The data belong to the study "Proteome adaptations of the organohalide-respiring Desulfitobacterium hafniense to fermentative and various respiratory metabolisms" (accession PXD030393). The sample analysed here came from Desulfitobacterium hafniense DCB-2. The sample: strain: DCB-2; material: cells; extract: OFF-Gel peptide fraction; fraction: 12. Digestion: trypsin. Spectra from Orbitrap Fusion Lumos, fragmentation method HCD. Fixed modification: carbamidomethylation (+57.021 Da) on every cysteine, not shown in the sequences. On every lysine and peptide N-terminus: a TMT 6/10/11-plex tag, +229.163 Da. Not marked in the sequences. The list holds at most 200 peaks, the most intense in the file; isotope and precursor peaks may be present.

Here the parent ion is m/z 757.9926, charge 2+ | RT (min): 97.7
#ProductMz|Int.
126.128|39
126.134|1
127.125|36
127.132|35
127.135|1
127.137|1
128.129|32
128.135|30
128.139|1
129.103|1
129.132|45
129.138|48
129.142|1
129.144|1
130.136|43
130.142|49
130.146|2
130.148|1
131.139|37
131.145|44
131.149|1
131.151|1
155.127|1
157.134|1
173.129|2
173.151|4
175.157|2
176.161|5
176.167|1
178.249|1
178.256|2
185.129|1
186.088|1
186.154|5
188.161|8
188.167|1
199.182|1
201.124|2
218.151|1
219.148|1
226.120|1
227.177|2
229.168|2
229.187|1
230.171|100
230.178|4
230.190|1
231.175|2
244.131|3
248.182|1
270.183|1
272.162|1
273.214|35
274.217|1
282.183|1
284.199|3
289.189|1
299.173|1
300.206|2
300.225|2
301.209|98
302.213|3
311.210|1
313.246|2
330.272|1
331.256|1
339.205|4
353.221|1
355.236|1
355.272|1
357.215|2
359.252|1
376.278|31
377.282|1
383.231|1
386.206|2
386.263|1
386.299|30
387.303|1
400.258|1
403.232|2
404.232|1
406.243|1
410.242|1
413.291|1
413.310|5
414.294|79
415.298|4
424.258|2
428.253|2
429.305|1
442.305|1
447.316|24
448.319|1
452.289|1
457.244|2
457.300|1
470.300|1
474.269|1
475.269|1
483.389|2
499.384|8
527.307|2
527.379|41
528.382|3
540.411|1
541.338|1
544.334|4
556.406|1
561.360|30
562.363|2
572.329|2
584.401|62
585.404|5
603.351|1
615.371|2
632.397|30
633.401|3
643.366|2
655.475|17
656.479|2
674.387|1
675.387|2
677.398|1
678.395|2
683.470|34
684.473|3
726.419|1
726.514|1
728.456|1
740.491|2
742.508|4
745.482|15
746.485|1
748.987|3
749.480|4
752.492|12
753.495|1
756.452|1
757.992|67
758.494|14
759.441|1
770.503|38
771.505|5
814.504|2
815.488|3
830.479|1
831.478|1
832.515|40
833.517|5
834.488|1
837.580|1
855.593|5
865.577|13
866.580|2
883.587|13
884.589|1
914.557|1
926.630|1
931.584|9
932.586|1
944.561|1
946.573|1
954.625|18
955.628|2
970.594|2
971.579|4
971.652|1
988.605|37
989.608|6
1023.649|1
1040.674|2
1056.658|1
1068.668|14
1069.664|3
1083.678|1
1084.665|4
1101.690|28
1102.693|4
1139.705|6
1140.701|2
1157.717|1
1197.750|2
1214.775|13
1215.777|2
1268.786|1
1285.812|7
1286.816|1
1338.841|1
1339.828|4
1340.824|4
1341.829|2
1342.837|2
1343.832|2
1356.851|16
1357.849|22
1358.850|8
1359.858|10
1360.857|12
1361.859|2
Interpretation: AILGVSLANAK
Reliability: firm
Next best: nothing close
Formula: C63[13C]8H125N15[15N]2O18
Monoisotopic mass: 1513.9598 Da
Precursor error: +7.2 ppm
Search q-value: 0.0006
Protein match: Enolase 2 (eno2, Q24MW5)
Protein positions: 110-120
Protein's organism: Desulfitobacterium hafniense
Cleavage: one end was not made by the enzyme
Order not fixed by the main ion series: none
Fragment annotation: reporter ion 126.128 | reporter ion 126.134 | reporter ion 127.125 | reporter ion 127.132 | reporter ion 127.135 | reporter ion 127.137 | reporter ion 128.129 | reporter ion 128.135 | reporter ion 128.139 | reporter ion 129.132 | reporter ion 129.138 | reporter ion 129.142 | reporter ion 129.144 | reporter ion 130.136 | reporter ion 130.142 | reporter ion 130.146 | reporter ion 130.148 | reporter ion 131.139 | reporter ion 131.145 | reporter ion 131.149 | reporter ion 131.151 | internal-LA-CO 157.134 | internal-SL-CO 173.129 | internal-LA 185.129 | internal-AN 186.088 | internal-IL-CO 199.182 | internal-SL 201.124 | internal-GVS-H2O 226.120 | internal-IL 227.177 | cleaved tag 230.171 | cleaved tag isotope 231.175 | internal-GVS 244.131 | internal-LGV 270.183 | internal-SLA 272.162 | a1 273.214 | a1 isotope 274.217 | internal-ILG 284.199 | internal-LAN 299.173 | b1 301.209 | b1 isotope 302.213 | internal-LGVS 357.215 | y1-NH3 359.252 | y1 376.278 | y1 isotope 377.282 | internal-SLAN 386.206 | a2 386.299 | a2 isotope 387.303 | b2 414.294 | b2 isotope 415.298 | y2-H2O 429.305 | y2 447.316 | y2 isotope 448.319 | a3 499.384 | b3 527.379 | b3 isotope 528.382 | y3-NH3 544.334 | a4 556.406 | y3 561.360 | y3 isotope 562.363 | b4 584.401 | b4 isotope 585.404 | y4-NH3 615.371 | y4 632.397 | y4 isotope 633.401 | a5 655.475 | a5 isotope 656.479 | b5 683.470 | b5 isotope 684.473 | y5-NH3 728.456 | a6 742.508 | y5 745.482 | y5 isotope 746.485 | precursor-H2O(2+) 748.987 | precursor-NH3(2+) 749.480 | b6-H2O 752.492 | b6-H2O isotope 753.495 | precursor(2+) 757.992 | precursor(2+) isotope 758.494 | b6 770.503 | b6 isotope 771.505 | y6-H2O 814.504 | y6-NH3 815.488 | y6 832.515 | y6 isotope 833.517 | a7 855.593 | b7-H2O 865.577 | b7-H2O isotope 866.580 | b7 883.587 | b7 isotope 884.589 | y7-NH3 914.557 | a8 926.630 | y7 931.584 | y7 isotope 932.586 | b8 954.625 | b8 isotope 955.628 | y8-H2O 970.594 | y8-NH3 971.579 | y8 988.605 | y8 isotope 989.608 | a9 1040.674 | b9 1068.668 | b9 isotope 1069.664 | y9-H2O 1083.678 | y9-NH3 1084.665 | y9 1101.690 | y9 isotope 1102.693 | b10 1139.705 | b10 isotope 1140.701 | y10-NH3 1197.750 | y10 1214.775 | y10 isotope 1215.777